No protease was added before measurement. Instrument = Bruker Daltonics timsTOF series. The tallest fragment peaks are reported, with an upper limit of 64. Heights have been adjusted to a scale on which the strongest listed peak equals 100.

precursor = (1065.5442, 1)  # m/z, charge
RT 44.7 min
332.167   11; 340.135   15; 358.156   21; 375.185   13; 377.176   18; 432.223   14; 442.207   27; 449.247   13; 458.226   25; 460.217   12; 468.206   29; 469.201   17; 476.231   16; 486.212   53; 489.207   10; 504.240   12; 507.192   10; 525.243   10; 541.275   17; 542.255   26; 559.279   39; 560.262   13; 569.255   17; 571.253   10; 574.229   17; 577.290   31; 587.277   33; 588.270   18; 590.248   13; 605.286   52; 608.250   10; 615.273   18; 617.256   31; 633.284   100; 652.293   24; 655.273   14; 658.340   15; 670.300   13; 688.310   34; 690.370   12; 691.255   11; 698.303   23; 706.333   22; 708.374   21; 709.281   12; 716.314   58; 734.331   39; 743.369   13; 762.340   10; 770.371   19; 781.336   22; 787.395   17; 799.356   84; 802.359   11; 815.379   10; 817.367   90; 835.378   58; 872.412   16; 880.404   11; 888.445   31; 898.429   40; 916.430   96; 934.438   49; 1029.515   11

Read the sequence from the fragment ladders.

Since the precursor at m/z 1065.5442 has charge 1+, its neutral mass is 1064.537 Da.

b ladder as read from the N-terminus, with a proton (1.007) as the base:
b? 358.156: +357.149 = a gap that this step does not resolve
b? 486.212: +128.056 = Q
b? 633.284: +147.072 = F
b? 734.331: +101.047 = T
b? 835.378: +101.047 = T
b? 934.438: +99.060 = V
Step from the last b ion to MH+ less water: 113.10 = L/I

What the steps support is [357.149]QFTTVL; they leave the rest open. L is written for L/I.

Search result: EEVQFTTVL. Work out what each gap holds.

357.149: EEV, 357.154 by calculation
Peptide mass: 1064.539 Da (calculated).

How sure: 0.99
Fragment matches: b5 = 633.284, b8-H2O = 916.430, b7-H2O = 817.367, b6-H2O = 716.314, b7 = 835.378, b4 = 486.212, a5 = 605.286, b8 = 934.438, b6 = 734.331, b4-H2O = 468.206, a6 = 706.333, b3 = 358.156, y6 = 708.374, internal QFT = 377.176, b5-H2O = 615.273, b4-NH3 = 469.201, y6-H2O = 690.370, internal EVQF = 504.240